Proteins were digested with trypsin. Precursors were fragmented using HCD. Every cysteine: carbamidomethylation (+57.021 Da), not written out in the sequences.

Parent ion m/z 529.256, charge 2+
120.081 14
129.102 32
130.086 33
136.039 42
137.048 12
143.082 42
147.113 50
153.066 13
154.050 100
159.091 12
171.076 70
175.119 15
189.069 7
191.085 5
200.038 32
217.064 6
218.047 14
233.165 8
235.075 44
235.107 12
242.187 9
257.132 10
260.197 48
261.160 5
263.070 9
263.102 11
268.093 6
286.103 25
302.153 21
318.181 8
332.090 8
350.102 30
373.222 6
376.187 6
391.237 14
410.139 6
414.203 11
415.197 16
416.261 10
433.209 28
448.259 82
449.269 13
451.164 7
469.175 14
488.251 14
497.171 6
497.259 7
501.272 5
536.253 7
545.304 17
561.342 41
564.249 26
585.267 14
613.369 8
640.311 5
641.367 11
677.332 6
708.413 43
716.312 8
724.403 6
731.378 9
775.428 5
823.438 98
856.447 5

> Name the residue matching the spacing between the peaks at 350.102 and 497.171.
The observed gap, 147.069, agrees with the residue mass of phenylalanine (F), 147.068.

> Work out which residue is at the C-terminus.
Lysine, written K.

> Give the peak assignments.
- y1 +K, 147.113
- y2 +I, 260.197
- y3 +M, 391.237
- y4 +G, 448.259
- y5 +I, 561.342
- y6 +F, 708.413
- y7 +D, 823.438
- b2 +SM[Oxidation], 235.075
- b3 +D, 350.102
- b4 +F, 497.171
- y1-H2O, 129.102
- y1-NH3, 130.086
- y2-H2O, 242.187
- b2-CH4SO, 171.076
- b2-H2O, 217.064
- b3-CH4SO, 286.103
- b3-H2O, 332.090
- a4, 469.175
- prec-CH4SO 2+, 497.259
- int IGM, 302.153
- int FIG, 318.181
- int DFI, 376.187
- int M[Oxidation]DF, 410.139
- int DFIG, 433.209
- imm F, 120.081

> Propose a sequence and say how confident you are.
#1 SM[Oxidation]DFIGMIK (0.99)